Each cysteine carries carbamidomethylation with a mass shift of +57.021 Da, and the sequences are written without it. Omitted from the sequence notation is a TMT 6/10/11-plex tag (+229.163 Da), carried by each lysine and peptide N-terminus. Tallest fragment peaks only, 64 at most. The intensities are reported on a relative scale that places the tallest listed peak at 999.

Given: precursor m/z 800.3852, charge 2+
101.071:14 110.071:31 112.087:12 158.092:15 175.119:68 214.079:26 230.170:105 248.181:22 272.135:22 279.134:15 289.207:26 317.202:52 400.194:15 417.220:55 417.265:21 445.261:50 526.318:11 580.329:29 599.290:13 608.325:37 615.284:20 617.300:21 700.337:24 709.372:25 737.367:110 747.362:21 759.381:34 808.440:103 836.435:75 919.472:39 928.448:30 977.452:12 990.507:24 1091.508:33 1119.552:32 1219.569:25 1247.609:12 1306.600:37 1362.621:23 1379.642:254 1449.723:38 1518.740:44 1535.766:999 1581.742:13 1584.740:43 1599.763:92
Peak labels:
ion	m/z
b4	737.367
whole tag	230.170
a5	808.440
precursor	1599.763
b5	836.435
y1	175.119
y3	417.220
b1	317.202
b2	445.261
b6-CH4SO	919.472
b3	608.325
y9-CH4SO	1091.508
b8-CH4SO	1119.552
y8-CH4SO	928.448
a3	580.329
a1	289.207
a4	709.372
y10-CH4SO	1219.569
b7-CH4SO	990.507
y6-CH4SO	700.337
y2-NH3	272.135
a2	417.265
y5	617.300
y1-NH3	158.092
y3-NH3	400.194
imm Q	101.071
y5-H2O	599.290
b9-CH4SO	1247.609
imm R-NH3	112.087
Matches:
1) SQYEVM[Oxidation]AEQNR (near certain)
Modifications: oxidation on M6
Chemical formula: C63[13C]4H107N18[15N]O24S
Calculated monoisotopic mass: 1598.7562 Da
Mass error: -0.2 ppm
Bonds covered: 8 of 10
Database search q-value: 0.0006
Protein's organism: Homo sapiens
Order not shown by the fragments: A7-E8, Q9-N10

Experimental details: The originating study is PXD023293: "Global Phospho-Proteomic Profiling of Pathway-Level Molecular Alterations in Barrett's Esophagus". The sample under study is from Homo sapiens. Sample details: material: esophageal biopsy; multiplexed: Barrett's esophagus, paired adjacent normal and non-Barrett's control biopsies. The proteins were cleaved with trypsin. The spectra were recorded on Q Exactive HF-X. These are deconvoluted peaks, so an ion of higher charge, the precursor included, can appear at its 1+ m/z.